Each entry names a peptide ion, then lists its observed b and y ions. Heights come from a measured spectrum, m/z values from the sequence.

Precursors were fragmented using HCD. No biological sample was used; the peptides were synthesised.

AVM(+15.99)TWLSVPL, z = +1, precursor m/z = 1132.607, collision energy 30
229.155 11 y2
318.148 100 b3
419.196 82 b4
605.275 66 b5
718.359 30 b6
805.391 18 b7

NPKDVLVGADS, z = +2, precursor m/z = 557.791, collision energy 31
106.050 19 y1
212.103 6 b2
221.077 100 y2
292.114 4 y3
340.198 14 b3
349.135 19 y4
383.727 5 b7(2+)
412.237 19 b8(2+)
447.756 5 b9(2+)
448.204 11 y5
455.225 11 b4
500.769 2 y10(2+)
505.269 3 b10(2+)
554.293 26 b5
561.288 4 y6
667.377 81 b6
766.446 54 b7
823.467 30 b8
894.504 26 b9
1000.531 9 y10
1009.531 4 b10

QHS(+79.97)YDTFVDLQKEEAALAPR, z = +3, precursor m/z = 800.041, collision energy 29
266.125 13 b2
272.172 17 y2
343.209 22 y3
456.293 13 y4
492.777 33 y9(2+)
527.330 21 y5
556.807 10 y10(2+)
598.367 30 y6
613.349 34 y11(2+)
670.862 35 y12(2+)
720.396 18 y13(2+)
727.410 47 y7
844.454 28 y15(2+)
856.452 100 y8
901.968 33 y16(2+)
983.499 29 y17(2+)
984.547 58 y9
1066.999 26 y18(2+)
1112.606 18 y10
1340.717 8 y12

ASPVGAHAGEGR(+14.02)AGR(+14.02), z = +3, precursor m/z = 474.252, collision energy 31
159.076 5 b2
189.135 1 y1
256.129 1 b3
272.669 7 y5(2+)
365.701 3 y7(2+)
401.220 8 y8(2+)
469.749 17 y9(2+)
505.268 8 y10(2+)
533.779 100 y11(2+)
583.313 35 y12(2+)
588.299 2 b13(2+)
631.839 40 y13(2+)
675.355 1 y14(2+)

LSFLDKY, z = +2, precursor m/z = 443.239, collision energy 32
182.081 18 y1
201.123 57 b2
310.176 98 y2
343.181 5 y5(2+)
348.192 16 b3
425.203 100 y3
538.287 62 y4
685.356 60 y5
772.388 71 y6

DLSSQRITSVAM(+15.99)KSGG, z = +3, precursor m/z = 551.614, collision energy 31
220.093 2 y3
229.118 28 b2
283.634 3 y6(2+)
316.150 4 b3
333.168 3 y7(2+)
344.175 2 b6(2+)
348.188 11 y4
451.241 1 b8(2+)
495.223 8 y5
561.800 2 y11(2+)
566.260 22 y6
625.830 6 y12(2+)
665.329 5 y7
669.346 23 y13(2+)
687.342 5 b6
712.862 100 y14(2+)
717.375 2 b13(2+)
752.361 7 y8
769.404 1 y15(2+)
789.401 2 b15(2+)
800.426 3 b7
853.408 4 y9
901.474 2 b8
988.506 4 b9

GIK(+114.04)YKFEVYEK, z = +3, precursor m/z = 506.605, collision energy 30
147.113 22 y1
171.113 13 b2
276.155 14 y2
407.703 4 y6(2+)
413.251 12 b3
439.219 24 y3
471.750 8 y7(2+)
490.764 1 b7(2+)
538.287 20 y4
540.298 2 b8(2+)
553.282 25 y8(2+)
576.314 4 b4
667.330 20 y5
674.351 100 y9(2+)
704.409 1 b5
730.893 11 y10(2+)
814.398 30 y6
942.493 9 y7
980.520 2 b7
1079.588 2 b8
1105.556 6 y8

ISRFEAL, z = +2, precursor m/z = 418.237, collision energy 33
132.102 52 y1
201.123 4 b2
203.139 15 y2
317.171 3 b5(2+)
357.224 14 b3
504.293 5 b4
633.336 96 b5
635.351 11 y5
704.373 57 b6
722.383 100 y6

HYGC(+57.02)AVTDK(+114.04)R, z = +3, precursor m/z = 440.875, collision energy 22
175.119 2 y1
209.132 6 y2(2+)
259.594 5 b4(2+)
295.113 11 b5(2+)
301.130 3 b2
317.169 17 y4(2+)
344.647 5 b6(2+)
366.704 5 y5(2+)
395.171 8 b7(2+)
417.257 13 y2
518.182 19 b4
532.284 19 y3
589.219 75 b5
592.280 2 y9(2+)
633.331 100 y4
688.287 15 b6
732.400 7 y5
803.437 1 y6
904.362 4 b8

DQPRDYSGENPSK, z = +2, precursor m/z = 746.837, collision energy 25
331.198 22 y3
689.323 100 y12(2+)
1048.433 11 b9
1162.476 22 b10

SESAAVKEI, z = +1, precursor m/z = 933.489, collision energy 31
304.114 23 b3
375.151 22 b4
389.239 100 y3
446.188 100 b5
488.308 29 y4
545.257 32 b6
717.414 13 y7
802.394 83 b8